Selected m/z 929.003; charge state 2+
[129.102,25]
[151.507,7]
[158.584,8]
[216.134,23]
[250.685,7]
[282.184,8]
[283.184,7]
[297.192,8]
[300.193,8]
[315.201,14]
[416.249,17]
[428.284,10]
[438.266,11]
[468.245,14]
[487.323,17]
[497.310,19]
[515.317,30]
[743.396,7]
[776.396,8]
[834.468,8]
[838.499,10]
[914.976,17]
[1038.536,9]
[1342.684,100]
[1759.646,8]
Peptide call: SKVTVPLETSFTVYTGK
Certainty: 90%
Modified residues: none; Elemental formula: C85H137N19O27; Calculated mass: 1855.9931 Da; Matched intensity: 71%; Observed mass: 1855.991 Da; Stretches of unproven order: S1-K2, P6-V13, Y14-K17
Annotated peaks:
[129.102,25] = y_1-H2O
[151.507,7] = ?
[158.584,8] = ?
[216.134,23] = b_2
[250.685,7] = ?
[282.184,8] = ?
[283.184,7] = ?
[297.192,8] = b_3-H2O
[300.193,8] = internal VTV
[315.201,14] = b_3
[416.249,17] = b_4
[428.284,10] = internal KVTV
[438.266,11] = ?
[468.245,14] = y_4
[487.323,17] = a_5
[497.310,19] = b_5-H2O
[515.317,30] = b_5
[743.396,7] = ?
[776.396,8] = ?
[834.468,8] = ?
[838.499,10] = ?
[914.976,17] = ?
[1038.536,9] = ?
[1342.684,100] = y_12
[1759.646,8] = ?

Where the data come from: The sample was taken from Bacillus atrophaeus ATCC 9372. Sample conditions: strain: ATCC 9372; material: spores; extract: SDS-PAGE single band, trypsin digest. Peptides were produced with trypsin as the protease. Source instrument: Q Exactive HF.